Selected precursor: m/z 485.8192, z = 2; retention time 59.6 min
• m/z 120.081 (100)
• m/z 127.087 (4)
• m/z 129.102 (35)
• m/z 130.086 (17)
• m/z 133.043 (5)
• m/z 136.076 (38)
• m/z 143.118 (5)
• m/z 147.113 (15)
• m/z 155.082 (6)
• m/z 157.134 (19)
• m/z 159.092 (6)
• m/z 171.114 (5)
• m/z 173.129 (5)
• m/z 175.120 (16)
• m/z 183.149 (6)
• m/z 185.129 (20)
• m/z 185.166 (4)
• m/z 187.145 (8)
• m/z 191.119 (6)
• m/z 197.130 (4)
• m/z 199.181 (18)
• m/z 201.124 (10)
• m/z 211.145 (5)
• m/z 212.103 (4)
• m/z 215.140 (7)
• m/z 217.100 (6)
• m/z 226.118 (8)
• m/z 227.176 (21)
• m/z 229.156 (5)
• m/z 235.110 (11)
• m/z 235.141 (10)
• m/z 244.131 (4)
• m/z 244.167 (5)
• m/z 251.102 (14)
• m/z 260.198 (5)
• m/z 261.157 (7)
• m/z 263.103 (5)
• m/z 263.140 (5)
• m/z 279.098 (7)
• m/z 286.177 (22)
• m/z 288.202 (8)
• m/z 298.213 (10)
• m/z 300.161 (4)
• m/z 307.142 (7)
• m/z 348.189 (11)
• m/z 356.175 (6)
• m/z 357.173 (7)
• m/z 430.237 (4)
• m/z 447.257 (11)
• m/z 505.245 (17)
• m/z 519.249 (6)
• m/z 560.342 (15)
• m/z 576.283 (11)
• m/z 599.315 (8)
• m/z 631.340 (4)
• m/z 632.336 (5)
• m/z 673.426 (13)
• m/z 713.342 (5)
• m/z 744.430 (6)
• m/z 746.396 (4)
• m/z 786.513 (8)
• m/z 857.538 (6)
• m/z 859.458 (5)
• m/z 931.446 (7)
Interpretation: LAILIVSNK
How sure: high
Modified residues: none
Explained intensity: 27%
Cleavages seen: 7 of 8
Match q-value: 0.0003
Observed mass: 969.624 Da
Peaks accounted for: y1-H2O at 129.102; b2 at 185.129; a2 at 157.134; y1-NH3 at 130.086; y1 at 147.113; y5 at 560.342; y6 at 673.426; y4 at 447.257; y3 at 348.189; b3 at 298.213; y7 at 786.513; y2 at 261.157; y2-NH3 at 244.131

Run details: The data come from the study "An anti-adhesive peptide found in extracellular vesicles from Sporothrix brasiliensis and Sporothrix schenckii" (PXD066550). The sample originates from Sporothrix sp. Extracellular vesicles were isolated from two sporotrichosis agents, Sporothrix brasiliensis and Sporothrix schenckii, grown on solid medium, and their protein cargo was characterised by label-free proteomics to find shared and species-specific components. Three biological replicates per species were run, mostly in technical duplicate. EVs lyophilized, bead-lysed in 8 M urea, reduced (DTT), alkylated (iodoacetamide), trypsin-digested, stage-tip desalted; nanoLC C18 90-min gradient on Orbitrap Exploris 480, DDA with HCD. Enzymatic digestion was performed using trypsin. Instrument used: Orbitrap Exploris 480. Fragmentation used: HCD.